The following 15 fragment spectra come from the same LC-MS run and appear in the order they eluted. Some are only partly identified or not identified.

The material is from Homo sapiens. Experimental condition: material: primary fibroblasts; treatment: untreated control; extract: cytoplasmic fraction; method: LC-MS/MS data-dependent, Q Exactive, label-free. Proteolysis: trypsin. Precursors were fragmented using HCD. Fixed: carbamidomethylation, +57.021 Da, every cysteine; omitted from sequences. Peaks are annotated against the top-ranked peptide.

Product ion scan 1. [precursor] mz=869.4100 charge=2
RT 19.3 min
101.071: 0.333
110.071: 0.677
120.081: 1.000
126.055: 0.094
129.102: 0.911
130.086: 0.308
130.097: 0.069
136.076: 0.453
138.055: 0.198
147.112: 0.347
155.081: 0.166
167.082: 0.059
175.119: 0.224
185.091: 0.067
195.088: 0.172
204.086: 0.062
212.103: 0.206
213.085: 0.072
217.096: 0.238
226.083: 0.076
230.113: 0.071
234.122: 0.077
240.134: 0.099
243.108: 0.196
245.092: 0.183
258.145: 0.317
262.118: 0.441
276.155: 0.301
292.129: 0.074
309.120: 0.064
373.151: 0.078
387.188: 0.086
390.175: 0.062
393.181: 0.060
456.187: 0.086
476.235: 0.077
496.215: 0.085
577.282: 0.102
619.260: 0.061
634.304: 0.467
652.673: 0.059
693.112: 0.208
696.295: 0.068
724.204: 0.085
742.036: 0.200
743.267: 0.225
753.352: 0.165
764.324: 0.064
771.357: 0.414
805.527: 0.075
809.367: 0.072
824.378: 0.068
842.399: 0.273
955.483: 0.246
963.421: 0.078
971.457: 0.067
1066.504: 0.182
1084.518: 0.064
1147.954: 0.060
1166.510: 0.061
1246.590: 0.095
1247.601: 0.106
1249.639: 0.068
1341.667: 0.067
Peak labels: y1 +K = 147.112, y2 +E = 276.155, y4 +AE = 476.235, y5 +T = 577.282, y6 +G = 634.304, y7 +H = 771.357, y8 +A = 842.399, y9 +L = 955.483, y10 +Q[+0.9840] = 1084.518, b2 +FN = 262.118, b3 +Q = 390.175, y1-H2O = 129.102, y1-NH3 = 130.086, y2-H2O = 258.145, y3-H2O = 387.188, y7-H2O = 753.352, b2-NH3 = 245.092, b3-NH3 = 373.151, a2 = 234.122, HG internal = 195.088, QT-H2O internal = 212.103, QT internal = 230.113, NQ internal = 243.108, imm Q = 101.071, imm H = 110.071, imm F = 120.081, imm Y = 136.076
Possible identities:
#1 FNQTYQ[+0.9840]LAHGTAEEK - probable, 95%

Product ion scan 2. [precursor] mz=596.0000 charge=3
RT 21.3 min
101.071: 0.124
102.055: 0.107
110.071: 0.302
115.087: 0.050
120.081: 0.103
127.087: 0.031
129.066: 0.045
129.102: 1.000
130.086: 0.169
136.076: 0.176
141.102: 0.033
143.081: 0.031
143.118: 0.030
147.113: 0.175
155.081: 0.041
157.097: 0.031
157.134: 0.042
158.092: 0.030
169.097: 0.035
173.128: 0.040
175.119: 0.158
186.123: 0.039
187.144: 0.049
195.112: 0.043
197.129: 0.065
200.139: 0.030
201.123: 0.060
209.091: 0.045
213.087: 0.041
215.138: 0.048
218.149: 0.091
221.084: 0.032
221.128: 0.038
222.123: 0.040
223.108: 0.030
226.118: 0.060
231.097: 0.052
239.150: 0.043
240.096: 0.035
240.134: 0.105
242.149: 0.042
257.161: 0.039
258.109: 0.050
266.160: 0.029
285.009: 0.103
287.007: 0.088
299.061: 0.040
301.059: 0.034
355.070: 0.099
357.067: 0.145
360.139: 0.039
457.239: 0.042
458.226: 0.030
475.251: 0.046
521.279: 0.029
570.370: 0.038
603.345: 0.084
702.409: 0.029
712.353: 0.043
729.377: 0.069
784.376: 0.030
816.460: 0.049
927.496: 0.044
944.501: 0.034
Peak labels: y1 +K = 147.113, y2 +A = 218.149, y4 +QE = 475.251, y5 +K = 603.345, y6 +V = 702.409, y7 +N = 816.460, y8 +Q = 944.501, b2 +KQ = 257.161, b6 = 729.377, y1-H2O = 129.102, y1-NH3 = 130.086, y2-H2O = 200.139, y2-NH3 = 201.123, y4-H2O = 457.239, y4-NH3 = 458.226, y8-NH3 = 927.496, b2-H2O = 239.150, b2-NH3 = 240.134, b2-H2O++ = 120.081, b6-NH3 = 712.353, TEE internal = 360.139, imm Q = 101.071, imm E = 102.055
Possible identities:
#1 KQLTEELQNVKQEAK - probable, 90%

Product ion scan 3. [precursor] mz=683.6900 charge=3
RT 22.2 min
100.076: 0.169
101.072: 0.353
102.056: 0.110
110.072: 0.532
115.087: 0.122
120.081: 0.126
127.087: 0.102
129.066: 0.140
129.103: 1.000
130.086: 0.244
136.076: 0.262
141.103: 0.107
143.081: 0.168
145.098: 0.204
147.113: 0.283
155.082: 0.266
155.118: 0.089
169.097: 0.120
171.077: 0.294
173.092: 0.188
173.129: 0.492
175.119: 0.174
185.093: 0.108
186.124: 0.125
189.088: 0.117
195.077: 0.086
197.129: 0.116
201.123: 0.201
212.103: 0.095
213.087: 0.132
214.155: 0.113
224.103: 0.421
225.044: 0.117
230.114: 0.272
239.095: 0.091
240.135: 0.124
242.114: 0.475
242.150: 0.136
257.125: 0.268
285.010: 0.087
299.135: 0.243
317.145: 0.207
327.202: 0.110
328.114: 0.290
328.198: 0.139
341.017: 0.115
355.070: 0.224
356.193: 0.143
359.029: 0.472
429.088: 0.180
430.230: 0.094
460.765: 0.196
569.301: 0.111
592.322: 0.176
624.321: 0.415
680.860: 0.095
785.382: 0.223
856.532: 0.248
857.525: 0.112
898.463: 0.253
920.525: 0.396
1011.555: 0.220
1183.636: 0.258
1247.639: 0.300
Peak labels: y1 +K = 147.113, y8 = 920.525, y8++ = 460.765, y11 +PDD = 1247.639, y11++ = 624.321, y12++ +L = 680.860, b2 +AT = 173.092, y1-H2O = 129.103, y1-NH3 = 130.086, y8-CH4SO = 856.532, y11-CH4SO = 1183.636, y11-CH4SO++ = 592.322, b2-H2O = 155.082, b3-H2O = 242.114, a2 = 145.098, STQ-H2O internal = 299.135, STQ internal = 317.145, PDD internal = 328.114, ISTQ internal = 430.230, imm Q = 101.072
Possible identities:
#1 ATSISTQLPDDPAKTTM[+15.9949]KK - probable, 90%

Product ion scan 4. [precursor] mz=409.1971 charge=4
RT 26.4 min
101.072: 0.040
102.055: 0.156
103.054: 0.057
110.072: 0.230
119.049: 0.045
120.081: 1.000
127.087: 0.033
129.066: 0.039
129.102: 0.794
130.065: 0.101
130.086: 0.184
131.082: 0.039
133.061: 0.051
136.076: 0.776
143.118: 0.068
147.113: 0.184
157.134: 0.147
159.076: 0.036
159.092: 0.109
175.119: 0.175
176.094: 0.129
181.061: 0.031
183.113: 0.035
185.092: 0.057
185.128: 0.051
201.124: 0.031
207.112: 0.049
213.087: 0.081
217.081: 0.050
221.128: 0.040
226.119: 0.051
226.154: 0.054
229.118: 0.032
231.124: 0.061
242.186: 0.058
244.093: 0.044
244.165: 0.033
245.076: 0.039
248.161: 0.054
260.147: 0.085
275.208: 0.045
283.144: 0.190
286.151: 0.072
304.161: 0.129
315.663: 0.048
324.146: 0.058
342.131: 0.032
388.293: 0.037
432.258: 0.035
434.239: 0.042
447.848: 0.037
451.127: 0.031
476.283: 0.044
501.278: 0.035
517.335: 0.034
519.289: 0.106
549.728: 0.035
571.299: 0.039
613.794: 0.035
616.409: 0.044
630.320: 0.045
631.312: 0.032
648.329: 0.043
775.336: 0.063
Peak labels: y1 +K = 147.113, y2 +T = 248.161, y3 +W = 434.239, y4 +H = 571.299, y4++ = 286.151, y10++ = 613.794, y1-H2O = 129.102, y1-NH3 = 130.086, a2 = 283.144, PD-CO internal = 185.092, PD internal = 213.087, DE-CO internal = 217.081, PK internal = 226.154, DE internal = 245.076, HW internal = 324.146, PDE internal = 342.131, imm E = 102.055, imm H = 110.072, imm F = 120.081, imm Y = 136.076, imm W = 159.092
Possible identities:
#1 FYPDEEGPKHWTK - probable, 90%

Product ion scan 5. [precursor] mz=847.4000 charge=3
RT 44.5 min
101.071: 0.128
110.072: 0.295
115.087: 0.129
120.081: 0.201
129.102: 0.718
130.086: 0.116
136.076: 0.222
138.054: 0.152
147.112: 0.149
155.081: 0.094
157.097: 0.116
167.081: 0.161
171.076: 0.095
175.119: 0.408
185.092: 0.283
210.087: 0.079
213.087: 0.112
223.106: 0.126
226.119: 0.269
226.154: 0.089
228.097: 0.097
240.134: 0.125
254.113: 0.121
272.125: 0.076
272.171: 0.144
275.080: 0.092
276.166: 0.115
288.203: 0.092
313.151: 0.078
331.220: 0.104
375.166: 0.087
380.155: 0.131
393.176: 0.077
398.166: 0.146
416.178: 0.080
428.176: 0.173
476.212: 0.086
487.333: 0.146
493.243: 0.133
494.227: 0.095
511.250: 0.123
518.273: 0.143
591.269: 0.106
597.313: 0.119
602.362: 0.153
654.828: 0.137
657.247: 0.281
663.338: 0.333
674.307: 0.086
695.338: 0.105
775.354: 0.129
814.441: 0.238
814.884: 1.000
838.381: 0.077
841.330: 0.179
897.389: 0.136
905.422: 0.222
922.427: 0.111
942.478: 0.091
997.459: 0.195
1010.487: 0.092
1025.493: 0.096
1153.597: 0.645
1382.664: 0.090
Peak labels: y1 +K = 147.112, y4 +RLA = 487.333, y5 +D = 602.362, y7 +PD = 814.441, y10 +PNQ = 1153.597, y13 +GGD = 1382.664, y17++ = 905.422, y19++ +PS = 997.459, y1-H2O = 129.102, y1-NH3 = 130.086, b3-H2O = 228.097, b5-H2O = 416.178, b11-H2O = 1025.493, SPQ internal = 313.151, PQSD internal = 428.176, imm Q = 101.071
Possible identities:
#1 GSTTSIPSPQSDGGDPNQPDDRLAK - probable, 90%

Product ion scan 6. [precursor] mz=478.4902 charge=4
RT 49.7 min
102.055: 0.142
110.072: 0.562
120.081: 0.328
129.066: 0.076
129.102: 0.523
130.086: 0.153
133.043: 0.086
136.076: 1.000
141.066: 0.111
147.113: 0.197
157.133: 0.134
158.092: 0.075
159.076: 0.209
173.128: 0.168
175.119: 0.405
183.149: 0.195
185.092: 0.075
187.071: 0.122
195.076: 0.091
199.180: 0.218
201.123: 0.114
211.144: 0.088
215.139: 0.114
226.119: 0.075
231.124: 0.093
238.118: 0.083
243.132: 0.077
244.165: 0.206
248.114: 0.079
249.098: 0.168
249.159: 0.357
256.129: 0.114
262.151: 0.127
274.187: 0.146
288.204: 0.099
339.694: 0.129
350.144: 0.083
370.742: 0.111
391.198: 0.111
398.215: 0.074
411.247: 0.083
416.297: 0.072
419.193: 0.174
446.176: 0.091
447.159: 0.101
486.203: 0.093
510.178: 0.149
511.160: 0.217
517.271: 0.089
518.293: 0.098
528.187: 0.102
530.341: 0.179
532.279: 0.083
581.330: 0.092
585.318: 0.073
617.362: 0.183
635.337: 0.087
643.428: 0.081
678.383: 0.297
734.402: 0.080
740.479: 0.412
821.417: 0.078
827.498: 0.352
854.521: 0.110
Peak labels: y1 +R = 175.119, y2 +L = 288.204, y3 +K = 416.297, y4 +N = 530.341, y5 +L = 643.428, y6 +P = 740.479, y6++ = 370.742, y7 +N = 854.521, y10++ +GEE = 585.318, b4 = 528.187, y1-NH3 = 158.092, b2-H2O = 248.114, b2-NH3 = 249.098, b4-H2O = 510.178, b4-NH3 = 511.160, imm E = 102.055, imm H = 110.072
Possible identities:
#1 QHM[+15.9949]DITGEENPLNKLR - secure, 99%

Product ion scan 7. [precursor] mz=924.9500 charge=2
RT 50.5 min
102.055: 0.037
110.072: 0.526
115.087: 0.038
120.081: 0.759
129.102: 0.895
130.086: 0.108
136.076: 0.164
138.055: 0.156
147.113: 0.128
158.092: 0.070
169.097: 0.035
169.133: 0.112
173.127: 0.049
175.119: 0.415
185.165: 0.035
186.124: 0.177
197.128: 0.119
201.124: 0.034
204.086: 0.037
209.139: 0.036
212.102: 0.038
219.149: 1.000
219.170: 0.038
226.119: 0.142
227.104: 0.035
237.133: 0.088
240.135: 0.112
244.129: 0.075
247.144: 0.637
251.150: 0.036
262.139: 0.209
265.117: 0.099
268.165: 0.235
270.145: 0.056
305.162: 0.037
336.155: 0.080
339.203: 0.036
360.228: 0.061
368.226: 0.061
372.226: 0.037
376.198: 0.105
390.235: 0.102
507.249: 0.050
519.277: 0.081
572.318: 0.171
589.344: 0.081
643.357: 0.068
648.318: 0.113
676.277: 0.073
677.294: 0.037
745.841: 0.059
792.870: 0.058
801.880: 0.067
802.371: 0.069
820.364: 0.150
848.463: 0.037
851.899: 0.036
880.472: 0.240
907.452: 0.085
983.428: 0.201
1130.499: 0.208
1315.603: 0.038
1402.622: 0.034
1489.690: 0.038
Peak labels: y1 +K = 147.113, y2 +D = 262.139, y3 +K = 390.235, y4 +E = 519.277, y5 +E = 648.318, y7 +GD = 820.364, y8 +Y = 983.428, y9 +F = 1130.499, y11 +GK = 1315.603, y13 +SS = 1489.690, y14++ +L = 801.880, b2 +FV = 247.144, b3 +L = 360.228, b15++ = 851.899, y1-H2O = 129.102, y1-NH3 = 130.086, y2-H2O = 244.129, y3-H2O = 372.226, y14-H2O++ = 792.870, b8-H2O = 848.463, a2 = 219.149, LS-CO internal = 173.127, GK internal = 186.124, LS internal = 201.124, imm E = 102.055, imm F = 120.081, imm Y = 136.076
Possible identities:
#1 FVLSSGKFYGDEEKDK - probable, 90%

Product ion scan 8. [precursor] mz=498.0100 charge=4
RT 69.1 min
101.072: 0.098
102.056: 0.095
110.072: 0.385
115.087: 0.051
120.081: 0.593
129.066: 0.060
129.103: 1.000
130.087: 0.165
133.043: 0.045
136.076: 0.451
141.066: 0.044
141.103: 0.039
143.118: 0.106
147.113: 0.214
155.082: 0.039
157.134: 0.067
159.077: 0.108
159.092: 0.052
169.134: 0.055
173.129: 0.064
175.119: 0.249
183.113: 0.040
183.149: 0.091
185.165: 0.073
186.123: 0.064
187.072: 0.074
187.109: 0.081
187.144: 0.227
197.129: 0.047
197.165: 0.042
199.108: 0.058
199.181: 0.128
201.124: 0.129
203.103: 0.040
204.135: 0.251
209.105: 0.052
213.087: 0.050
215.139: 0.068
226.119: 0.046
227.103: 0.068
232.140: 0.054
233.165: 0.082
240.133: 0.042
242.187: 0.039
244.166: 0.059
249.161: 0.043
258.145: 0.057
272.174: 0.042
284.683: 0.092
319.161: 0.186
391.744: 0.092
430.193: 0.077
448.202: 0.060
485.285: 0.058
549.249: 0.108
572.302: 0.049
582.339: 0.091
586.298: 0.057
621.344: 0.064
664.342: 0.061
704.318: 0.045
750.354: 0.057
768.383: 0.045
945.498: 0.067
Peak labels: y1 +K = 147.113, y2 +G = 204.135, y3 +N[+0.9840] = 319.161, y4 +E = 448.202, y5 +T = 549.249, b2 +KL = 242.187, b8 = 945.498, b10++ +PE = 586.298, b12++ +VG = 664.342, y1-H2O = 129.103, y1-NH3 = 130.087, y2-H2O = 186.123, y2-NH3 = 187.109, y4-H2O = 430.193, imm Q = 101.072, imm E = 102.056, imm H = 110.072, imm F = 120.081, imm Y = 136.076
Possible identities:
#1 KLYGAQFHPEVGLTEN[+0.9840]GK - secure, 99%

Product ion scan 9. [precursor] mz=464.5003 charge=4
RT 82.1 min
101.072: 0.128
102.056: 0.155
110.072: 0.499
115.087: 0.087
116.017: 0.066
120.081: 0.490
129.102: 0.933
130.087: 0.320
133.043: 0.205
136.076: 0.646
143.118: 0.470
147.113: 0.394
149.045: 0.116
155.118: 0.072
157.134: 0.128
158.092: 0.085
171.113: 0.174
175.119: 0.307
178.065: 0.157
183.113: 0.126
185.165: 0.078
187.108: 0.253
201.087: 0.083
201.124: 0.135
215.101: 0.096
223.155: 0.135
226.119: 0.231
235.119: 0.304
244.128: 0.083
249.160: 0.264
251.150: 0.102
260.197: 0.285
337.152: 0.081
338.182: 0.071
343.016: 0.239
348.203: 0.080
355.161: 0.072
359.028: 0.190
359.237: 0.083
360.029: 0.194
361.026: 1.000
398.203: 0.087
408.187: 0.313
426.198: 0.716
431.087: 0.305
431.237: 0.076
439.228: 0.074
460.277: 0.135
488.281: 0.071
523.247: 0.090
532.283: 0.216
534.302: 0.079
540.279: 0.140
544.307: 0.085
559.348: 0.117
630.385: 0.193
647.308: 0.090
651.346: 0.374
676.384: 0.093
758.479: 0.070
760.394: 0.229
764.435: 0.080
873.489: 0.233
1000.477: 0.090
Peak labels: y1 +K = 147.113, y2 +L = 260.197, y4 +AE = 460.277, y5 +V = 559.348, y6 +A = 630.385, y7 +K = 758.479, y10++ +DVD = 544.307, y1-H2O = 129.102, y1-NH3 = 130.087, b3-H2O = 355.161, b4-H2O = 426.198, b5-H2O = 523.247, a1 = 102.056, imm Q = 101.072
Possible identities:
#1 EDKAPQVDVDKAVAELK - secure, 99%

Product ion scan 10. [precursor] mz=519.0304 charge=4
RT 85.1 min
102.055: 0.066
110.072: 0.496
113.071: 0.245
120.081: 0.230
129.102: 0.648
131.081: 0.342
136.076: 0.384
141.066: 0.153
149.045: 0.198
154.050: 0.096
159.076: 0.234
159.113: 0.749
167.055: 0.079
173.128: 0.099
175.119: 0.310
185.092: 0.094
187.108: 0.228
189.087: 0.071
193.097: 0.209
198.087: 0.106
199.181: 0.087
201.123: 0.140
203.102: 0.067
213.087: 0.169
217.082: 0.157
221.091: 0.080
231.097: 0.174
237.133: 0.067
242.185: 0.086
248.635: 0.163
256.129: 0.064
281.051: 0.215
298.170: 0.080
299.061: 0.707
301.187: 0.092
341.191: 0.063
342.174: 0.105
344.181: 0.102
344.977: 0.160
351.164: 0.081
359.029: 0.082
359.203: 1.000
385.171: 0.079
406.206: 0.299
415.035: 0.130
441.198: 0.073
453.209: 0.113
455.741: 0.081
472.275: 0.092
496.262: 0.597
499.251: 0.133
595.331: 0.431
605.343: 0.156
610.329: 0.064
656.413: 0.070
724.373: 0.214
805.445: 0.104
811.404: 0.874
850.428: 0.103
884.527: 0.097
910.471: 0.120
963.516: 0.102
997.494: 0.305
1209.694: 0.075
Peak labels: y1 +R = 175.119, y3 +PS = 359.203, y4 +H = 496.262, y4++ = 248.635, y5 +V = 595.331, y5++ = 298.170, y6 +E = 724.373, y7 +S = 811.404, y7++ = 406.206, y8 +V = 910.471, y8++ = 455.741, y9++ +S = 499.251, b2 +GT = 159.076, b8 = 850.428, b9 +L = 963.516, y3-H2O = 341.191, y3-NH3 = 342.174, b2-H2O = 141.066, b3-H2O = 198.087, a2 = 131.081, SV-CO internal = 159.113, IS-CO internal = 173.128, PS internal = 185.092, SV internal = 187.108, SE-CO internal = 189.087, GY-CO internal = 193.097, IS internal = 201.123, TE-CO internal = 203.102, TE-H2O internal = 213.087, SE internal = 217.082, GY internal = 221.091, TE internal = 231.097, VH internal = 237.133, IK internal = 242.185, TEL internal = 344.181, SEVH internal = 453.209, IKTE internal = 472.275, imm E = 102.055, imm H = 110.072, imm Y = 136.076
Possible identities:
#1 GTGYIKTELISVSEVHPSR - secure, 99%

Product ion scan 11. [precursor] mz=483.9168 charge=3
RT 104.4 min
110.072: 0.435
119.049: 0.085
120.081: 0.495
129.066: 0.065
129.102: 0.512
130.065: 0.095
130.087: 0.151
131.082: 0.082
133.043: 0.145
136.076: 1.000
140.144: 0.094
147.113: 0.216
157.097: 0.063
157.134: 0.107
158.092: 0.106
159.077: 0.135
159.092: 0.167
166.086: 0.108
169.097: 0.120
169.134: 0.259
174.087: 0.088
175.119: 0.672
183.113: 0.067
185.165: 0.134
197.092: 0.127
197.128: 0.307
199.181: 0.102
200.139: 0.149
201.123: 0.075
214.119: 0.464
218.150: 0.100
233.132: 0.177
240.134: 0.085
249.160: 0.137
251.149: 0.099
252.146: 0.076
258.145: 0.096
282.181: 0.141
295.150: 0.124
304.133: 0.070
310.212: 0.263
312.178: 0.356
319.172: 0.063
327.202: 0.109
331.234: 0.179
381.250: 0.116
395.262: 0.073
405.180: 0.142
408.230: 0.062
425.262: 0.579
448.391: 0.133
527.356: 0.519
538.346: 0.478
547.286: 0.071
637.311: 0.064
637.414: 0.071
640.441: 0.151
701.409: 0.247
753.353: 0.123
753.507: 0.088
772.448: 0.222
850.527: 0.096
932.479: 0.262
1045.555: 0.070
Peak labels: y1 +R = 175.119, y2 +H = 312.178, y3 +L = 425.262, y4 +L = 538.346, y5 +Y = 701.409, y6 +A = 772.448, y7 +C = 932.479, y8 +I = 1045.555, b2 +TG = 159.077, b3 +V = 258.145, b4 +M[+15.9949] = 405.180, y1-NH3 = 158.092, y2-NH3 = 295.150, b3-H2O = 240.134, a2 = 131.082, GV-CO internal = 129.102, GV internal = 157.097, LH internal = 251.149, GVM[+15.9949] internal = 304.133, imm H = 110.072, imm C(cam) = 133.043, imm Y = 136.076
Possible identities:
#1 TGVM[+15.9949]ICAYLLHR - secure, 99%

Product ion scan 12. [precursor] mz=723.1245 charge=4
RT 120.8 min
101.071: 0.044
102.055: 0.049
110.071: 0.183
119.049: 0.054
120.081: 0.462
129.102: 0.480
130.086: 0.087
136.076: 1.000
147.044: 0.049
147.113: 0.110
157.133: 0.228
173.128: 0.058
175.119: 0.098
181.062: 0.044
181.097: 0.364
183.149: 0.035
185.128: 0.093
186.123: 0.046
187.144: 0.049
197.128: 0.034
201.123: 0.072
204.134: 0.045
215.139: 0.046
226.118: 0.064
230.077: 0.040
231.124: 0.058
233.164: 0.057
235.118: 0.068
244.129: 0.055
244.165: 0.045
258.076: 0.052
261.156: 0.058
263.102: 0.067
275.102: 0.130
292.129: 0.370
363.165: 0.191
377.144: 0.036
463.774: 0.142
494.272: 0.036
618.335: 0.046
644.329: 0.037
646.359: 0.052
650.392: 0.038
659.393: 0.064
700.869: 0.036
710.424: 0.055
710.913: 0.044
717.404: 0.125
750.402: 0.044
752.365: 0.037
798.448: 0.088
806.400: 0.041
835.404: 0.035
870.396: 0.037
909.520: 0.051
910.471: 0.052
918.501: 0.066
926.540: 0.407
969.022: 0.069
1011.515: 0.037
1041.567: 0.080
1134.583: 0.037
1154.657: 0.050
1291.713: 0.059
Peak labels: y1 +K = 147.113, y2 +G = 204.134, y8 = 926.540, y8++ = 463.774, y9 +D = 1041.567, y10 +L = 1154.657, y11 +H = 1291.713, y11++ = 646.359, y16++ = 918.501, y17++ +T = 969.022, b2 +YQ = 292.129, b3 +A = 363.165, y1-H2O = 129.102, y1-NH3 = 130.086, y2-H2O = 186.123, y8-NH3 = 909.520, b2-NH3 = 275.102, AI-CO internal = 157.133, SL-CO internal = 173.128, AI internal = 185.128, LT-CO internal = 187.144, LT-H2O internal = 197.128, SL internal = 201.123, LT internal = 215.139, DN internal = 230.077, DK internal = 244.129, FD internal = 263.102, FDN internal = 377.144, DKHL internal = 494.272, imm Q = 101.071, imm E = 102.055, imm H = 110.071, imm F = 120.081, imm Y = 136.076
Possible identities:
#1 YQAIFDNTTSLTDKHLDPIRENLGK - probable, 90%

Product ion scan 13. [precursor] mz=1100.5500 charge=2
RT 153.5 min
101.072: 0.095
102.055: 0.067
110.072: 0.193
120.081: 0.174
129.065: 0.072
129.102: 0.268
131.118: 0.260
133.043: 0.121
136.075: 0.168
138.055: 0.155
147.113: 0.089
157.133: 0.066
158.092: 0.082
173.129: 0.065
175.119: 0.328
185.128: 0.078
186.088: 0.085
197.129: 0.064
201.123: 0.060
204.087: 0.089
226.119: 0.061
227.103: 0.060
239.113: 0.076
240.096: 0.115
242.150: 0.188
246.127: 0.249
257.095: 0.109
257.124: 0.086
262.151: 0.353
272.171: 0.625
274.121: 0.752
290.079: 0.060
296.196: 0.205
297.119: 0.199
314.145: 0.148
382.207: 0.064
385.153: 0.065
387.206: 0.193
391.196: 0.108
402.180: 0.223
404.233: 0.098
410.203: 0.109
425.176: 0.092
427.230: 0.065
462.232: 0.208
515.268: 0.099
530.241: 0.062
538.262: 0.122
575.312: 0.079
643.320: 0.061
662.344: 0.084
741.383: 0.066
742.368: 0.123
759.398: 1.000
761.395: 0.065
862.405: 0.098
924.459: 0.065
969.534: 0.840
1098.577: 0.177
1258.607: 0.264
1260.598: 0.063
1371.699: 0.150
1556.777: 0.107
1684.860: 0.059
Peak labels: y1 +R = 175.119, y2 +S = 262.151, y3 +E = 391.196, y4 +A = 462.232, y5 +L = 575.312, y6 +S = 662.344, y7 +P = 759.398, y9 +PL = 969.534, y10 +E = 1098.577, y11 +C = 1258.607, y12 +L = 1371.699, y14 +GQ = 1556.777, b2 +LC = 274.121, b3 +L = 387.206, b4 +Q = 515.268, b5 +Q = 643.320, y1-NH3 = 158.092, y7-H2O = 741.383, y7-NH3 = 742.368, b8-NH3 = 924.459, a2 = 246.127, LA-CO internal = 157.133, SL-CO internal = 173.129, LA internal = 185.128, QG internal = 186.088, SL internal = 201.123, EP internal = 227.103, LQ internal = 242.150, QQ internal = 257.124, CE internal = 290.079, QQG internal = 314.145, CLQ internal = 402.180, LQQG internal = 427.230, CLQQ internal = 530.241, imm Q = 101.072, imm E = 102.055, imm C(cam) = 133.043
Possible identities:
#1 LCLQQGQLCEPLPSLAESR with an M+1 precursor - probable, 90%

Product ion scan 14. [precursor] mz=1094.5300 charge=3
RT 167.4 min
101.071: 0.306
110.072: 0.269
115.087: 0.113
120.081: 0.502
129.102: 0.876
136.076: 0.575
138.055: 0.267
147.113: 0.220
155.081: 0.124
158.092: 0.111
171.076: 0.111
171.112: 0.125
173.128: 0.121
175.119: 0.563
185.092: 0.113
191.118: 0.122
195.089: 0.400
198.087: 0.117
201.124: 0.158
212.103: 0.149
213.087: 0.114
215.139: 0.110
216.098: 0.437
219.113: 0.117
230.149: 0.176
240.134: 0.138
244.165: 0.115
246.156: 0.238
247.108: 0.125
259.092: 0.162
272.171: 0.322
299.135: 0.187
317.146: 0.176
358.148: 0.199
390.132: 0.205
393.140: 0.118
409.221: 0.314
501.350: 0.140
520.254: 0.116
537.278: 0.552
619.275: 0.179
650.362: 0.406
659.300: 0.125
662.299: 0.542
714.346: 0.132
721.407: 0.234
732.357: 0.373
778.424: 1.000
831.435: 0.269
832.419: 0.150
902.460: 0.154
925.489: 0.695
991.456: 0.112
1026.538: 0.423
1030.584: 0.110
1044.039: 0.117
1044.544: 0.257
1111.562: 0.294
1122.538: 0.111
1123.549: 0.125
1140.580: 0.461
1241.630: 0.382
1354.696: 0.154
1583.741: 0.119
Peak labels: y1 +R = 175.119, y2 +A = 246.156, y3 +Y = 409.221, y4 +Q = 537.278, y5 +I = 650.362, y6 +A = 721.407, y7 +G = 778.424, y8 +F = 925.489, y9 +T = 1026.538, y10 +N = 1140.580, y11 +T = 1241.630, y12 +L = 1354.696, b2 +TK = 230.149, b5 +EEM = 619.275, b6 +I = 732.357, b7 +V = 831.435, b8 +A = 902.460, y1-NH3 = 158.092, y4-NH3 = 520.254, y10-NH3 = 1123.549, b6-H2O = 714.346, VA internal = 171.112, SQ-H2O internal = 198.087, LT internal = 215.139, SQ internal = 216.098, EE internal = 259.092, TSQ-H2O internal = 299.135, TSQ internal = 317.146, EEM internal = 390.132, YGGD internal = 393.140, imm Q = 101.071, imm F = 120.081, imm Y = 136.076
Possible identities:
#1 TKEEMIVATSQTSQYGGDLTNTFGAIQYAR with an M+1 precursor - favoured, 75%
#2 TKEEMIVATSQTSQ[+0.9840]YGGDLTNTFGAIQYAR - outside chance, 10%
#3 TKEEMIVATSQ[+0.9840]TSQYGGDLTNTFGAIQYAR - outside chance, 5%

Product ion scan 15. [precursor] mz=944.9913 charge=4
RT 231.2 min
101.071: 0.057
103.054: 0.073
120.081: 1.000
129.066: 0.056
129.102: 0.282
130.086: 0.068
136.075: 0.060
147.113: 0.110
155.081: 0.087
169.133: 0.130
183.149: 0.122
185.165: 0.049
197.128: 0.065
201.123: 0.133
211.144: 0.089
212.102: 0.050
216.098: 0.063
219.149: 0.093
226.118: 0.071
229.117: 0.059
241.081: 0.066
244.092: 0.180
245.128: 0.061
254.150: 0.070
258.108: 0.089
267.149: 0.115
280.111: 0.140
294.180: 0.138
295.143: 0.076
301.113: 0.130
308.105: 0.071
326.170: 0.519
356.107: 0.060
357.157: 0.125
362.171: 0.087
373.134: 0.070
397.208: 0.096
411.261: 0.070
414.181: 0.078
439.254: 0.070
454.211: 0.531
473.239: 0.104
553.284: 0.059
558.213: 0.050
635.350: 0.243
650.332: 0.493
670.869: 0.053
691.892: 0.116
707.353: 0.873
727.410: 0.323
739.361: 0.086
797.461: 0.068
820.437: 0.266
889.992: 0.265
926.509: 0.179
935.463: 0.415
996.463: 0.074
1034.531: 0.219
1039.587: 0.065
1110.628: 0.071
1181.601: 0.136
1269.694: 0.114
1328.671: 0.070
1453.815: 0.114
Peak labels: y1 +K = 147.113, y2 +F = 294.180, y3 +C = 454.211, y4 +V = 553.284, y5 +P = 650.332, y6 +G = 707.353, y7 +I = 820.437, y8 +D = 935.463, y9 +V = 1034.531, y10 +F = 1181.601, y11 +F = 1328.671, b2 +TN = 216.098, b7 = 797.461, b11 = 1269.694, b11++ = 635.350, b12++ +I = 691.892, b13 +A = 1453.815, b13++ = 727.410, b16++ +PLD = 889.992, y1-H2O = 129.102, y1-NH3 = 130.086, GA internal = 129.066, GP internal = 155.081, PV-CO internal = 169.133, LP-CO internal = 183.149, PV internal = 197.128, LD-CO internal = 201.123, LP internal = 211.144, LD internal = 229.117, DQ internal = 244.092, PF internal = 245.128, GPV internal = 254.150, QE internal = 258.108, FF-CO internal = 267.149, CF-CO internal = 280.111, FF internal = 295.143, GGAD internal = 301.113, CF internal = 308.105, PLD internal = 326.170, PVC internal = 357.157, FVD internal = 362.171, DQE internal = 373.134, DIAP internal = 397.208, GPVC internal = 414.181, PLDI internal = 439.254, PFLD internal = 473.239, imm Q = 101.071, imm F = 120.081
Possible identities:
#1 TNKPSRLPFLDIAPLDIGGADQEFFVDIGPVCFK - secure, 99%